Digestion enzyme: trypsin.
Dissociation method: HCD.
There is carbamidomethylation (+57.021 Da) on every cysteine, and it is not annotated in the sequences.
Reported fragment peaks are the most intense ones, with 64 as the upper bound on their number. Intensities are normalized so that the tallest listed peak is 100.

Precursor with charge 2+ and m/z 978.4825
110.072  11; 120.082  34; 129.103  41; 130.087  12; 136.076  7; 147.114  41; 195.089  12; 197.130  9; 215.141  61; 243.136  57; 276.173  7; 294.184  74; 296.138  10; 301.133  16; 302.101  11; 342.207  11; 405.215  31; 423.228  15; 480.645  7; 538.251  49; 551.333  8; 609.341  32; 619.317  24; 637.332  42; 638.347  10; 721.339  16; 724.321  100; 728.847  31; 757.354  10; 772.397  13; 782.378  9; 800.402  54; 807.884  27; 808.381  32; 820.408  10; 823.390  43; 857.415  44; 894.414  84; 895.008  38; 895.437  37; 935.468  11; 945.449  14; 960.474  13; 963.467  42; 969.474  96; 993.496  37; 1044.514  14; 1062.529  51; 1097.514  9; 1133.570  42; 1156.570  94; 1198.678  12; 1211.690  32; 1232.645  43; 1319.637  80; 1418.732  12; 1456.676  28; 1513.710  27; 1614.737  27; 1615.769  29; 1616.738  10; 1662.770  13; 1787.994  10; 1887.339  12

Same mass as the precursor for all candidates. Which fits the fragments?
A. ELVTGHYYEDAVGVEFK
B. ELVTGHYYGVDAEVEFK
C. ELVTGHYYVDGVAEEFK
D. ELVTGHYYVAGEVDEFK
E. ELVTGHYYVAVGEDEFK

E, which is ELVTGHYYVAVGEDEFK.

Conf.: almost certain, 99%
Ion assignments: y1+ = 147.114 | y2+ = 294.184 | y3+ = 423.228 | y4+ = 538.251 | y6+ = 724.321 | y7+ = 823.390 | y8+ = 894.414 | y9+ = 993.496 | y10+ = 1156.570 | y11+ = 1319.637 | y12+ = 1456.676 | y12++ = 728.847 | y13+ = 1513.710 | y13++ = 757.354 | y14+ = 1614.737 | y14++ = 807.884 | y15++ = 857.415 | b2+ = 243.136 | b3+ = 342.207 | b6+ = 637.332 | b7+ = 800.402 | b8+ = 963.467 | b9+ = 1062.529 | b10+ = 1133.570 | b11+ = 1232.645 | b13+ = 1418.732 | b15+ = 1662.770 | y1-H2O+ = 129.103 | y1-NH3+ = 130.087 | y2-H2O+ = 276.173 | y3-H2O+ = 405.215 | b6-H2O+ = 619.317 | b7-H2O+ = 782.378 | b8-H2O+ = 945.449 | b9-H2O+ = 1044.514 | a2+ = 215.141 | a6+ = 609.341 | a8+ = 935.468 | precursor-H2O++ = 969.474 | int. GH = 195.089 | int. TGH = 296.138 | int. HY = 301.133 | int. GED = 302.101 | imm. H = 110.072 | imm. F = 120.082 | imm. Y = 136.076 | y14++ isotope = 808.381